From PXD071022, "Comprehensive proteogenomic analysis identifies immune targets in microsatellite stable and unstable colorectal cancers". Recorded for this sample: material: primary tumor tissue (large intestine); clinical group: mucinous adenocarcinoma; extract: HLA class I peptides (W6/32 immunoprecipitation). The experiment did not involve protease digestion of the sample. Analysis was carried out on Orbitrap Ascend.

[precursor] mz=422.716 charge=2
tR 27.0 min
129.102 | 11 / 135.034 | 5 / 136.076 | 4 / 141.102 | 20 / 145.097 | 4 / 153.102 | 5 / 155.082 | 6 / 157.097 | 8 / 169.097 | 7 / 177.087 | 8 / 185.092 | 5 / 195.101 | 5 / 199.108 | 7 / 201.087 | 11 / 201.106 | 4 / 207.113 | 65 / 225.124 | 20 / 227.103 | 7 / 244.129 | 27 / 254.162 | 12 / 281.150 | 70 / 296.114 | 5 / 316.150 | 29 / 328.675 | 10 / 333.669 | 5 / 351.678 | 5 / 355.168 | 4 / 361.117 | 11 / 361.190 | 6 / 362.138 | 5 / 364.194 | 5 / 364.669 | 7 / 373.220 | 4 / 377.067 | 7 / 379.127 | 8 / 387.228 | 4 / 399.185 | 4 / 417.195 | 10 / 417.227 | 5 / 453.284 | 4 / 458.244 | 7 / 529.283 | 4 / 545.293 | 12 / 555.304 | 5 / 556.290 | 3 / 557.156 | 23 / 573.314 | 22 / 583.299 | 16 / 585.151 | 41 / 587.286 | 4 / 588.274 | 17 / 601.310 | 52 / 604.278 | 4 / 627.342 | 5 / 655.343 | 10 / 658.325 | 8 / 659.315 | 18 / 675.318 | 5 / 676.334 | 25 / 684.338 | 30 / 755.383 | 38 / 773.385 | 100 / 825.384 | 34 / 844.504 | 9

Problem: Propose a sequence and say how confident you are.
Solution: APMKTPEA, 99%

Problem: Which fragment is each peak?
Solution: 141.102 is a2 | 169.097 is b2 | 201.087 is y2-H2O | 316.150 is y3 | 361.190 is internal MKT | 399.185 is y4-H2O | 417.195 is y4 | 458.244 is internal PMKT | 529.283 is b5 | 545.293 is y5 | 658.325 is y6-H2O | 676.334 is y6 | 684.338 is internal PMKTPE | 755.383 is b7 | 773.385 is y7

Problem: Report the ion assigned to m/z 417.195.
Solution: Peak m/z 417.195 -> y4: the last 4 residues (TPEA), charge 1+.

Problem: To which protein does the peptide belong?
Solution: Filamin-binding LIM protein 1 (FBLIM1, Q8WUP2), residues 47 to 54.

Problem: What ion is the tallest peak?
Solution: The ion at m/z 773.385 is y7, corresponding to the last 7 residues (PMKTPEA), charge 1+.

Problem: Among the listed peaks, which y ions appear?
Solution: y3, y4, y5, y6 and y7.